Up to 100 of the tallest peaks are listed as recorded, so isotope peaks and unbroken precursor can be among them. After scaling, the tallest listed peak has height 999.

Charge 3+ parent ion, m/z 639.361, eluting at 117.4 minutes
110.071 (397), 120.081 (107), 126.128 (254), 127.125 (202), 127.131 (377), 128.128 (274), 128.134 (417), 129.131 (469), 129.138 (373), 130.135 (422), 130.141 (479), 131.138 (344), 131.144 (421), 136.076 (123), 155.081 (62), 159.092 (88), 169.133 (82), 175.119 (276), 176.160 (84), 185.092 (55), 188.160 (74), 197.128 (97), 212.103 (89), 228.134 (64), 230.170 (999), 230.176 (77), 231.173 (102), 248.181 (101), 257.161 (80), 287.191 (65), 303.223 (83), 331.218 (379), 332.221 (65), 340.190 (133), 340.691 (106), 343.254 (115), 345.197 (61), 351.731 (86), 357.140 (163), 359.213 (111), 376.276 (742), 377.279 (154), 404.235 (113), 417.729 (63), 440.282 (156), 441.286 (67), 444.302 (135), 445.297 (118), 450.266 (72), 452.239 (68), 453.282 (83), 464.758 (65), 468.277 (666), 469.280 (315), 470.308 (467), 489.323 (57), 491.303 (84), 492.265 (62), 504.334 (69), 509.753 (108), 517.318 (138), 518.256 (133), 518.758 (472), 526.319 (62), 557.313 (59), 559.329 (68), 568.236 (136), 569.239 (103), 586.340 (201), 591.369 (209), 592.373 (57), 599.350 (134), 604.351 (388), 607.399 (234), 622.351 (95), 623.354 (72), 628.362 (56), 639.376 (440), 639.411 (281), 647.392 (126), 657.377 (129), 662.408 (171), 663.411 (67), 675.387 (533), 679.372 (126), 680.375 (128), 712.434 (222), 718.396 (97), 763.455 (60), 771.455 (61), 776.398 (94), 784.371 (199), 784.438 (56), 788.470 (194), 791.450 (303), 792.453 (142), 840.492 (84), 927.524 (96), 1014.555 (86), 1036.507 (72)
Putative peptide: [+229.1629]-SSISALNSSQLEPVVR (high, 99%)
Explained intensity: 46%
Bond coverage: 12 of 15
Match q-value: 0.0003
Observed mass: 1915.061 Da
Order not fixed by the main ion series: S1-S2, P13-V15
Ion assignments: 230.170 is tag ion, 675.387 is b5, 130.141 is reporter ion, 129.131 is reporter ion, 470.308 is y4, 130.135 is reporter ion, 131.144 is reporter ion, 128.134 is reporter ion, 604.351 is b4, 127.131 is reporter ion, 129.138 is reporter ion, 131.138 is reporter ion, 175.119 is y1, 128.128 is reporter ion, 126.128 is reporter ion, 712.434 is y6, 127.125 is reporter ion, 586.340 is b4-H2O, 788.470 is b6, 517.318 is b3, 599.350 is y5, 657.377 is b5-H2O, 647.392 is a5, 404.235 is b2, 231.173 is tag ion 13C, 927.524 is y8, 1014.555 is y9, 840.492 is y7, 453.282 is y4-NH3, 257.161 is y2-NH3, 489.323 is a3

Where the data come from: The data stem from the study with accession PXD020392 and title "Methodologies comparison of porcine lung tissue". Organism(s): Sus scrofa domesticus. Experimental condition: material: lung tissue; tmt mix: control and hydrogen sulfide inhalation lung samples; fraction: fraction 4. Proteins were proteolysed with trypsin. Instrument and fragmentation method: Orbitrap Fusion Lumos, HCD.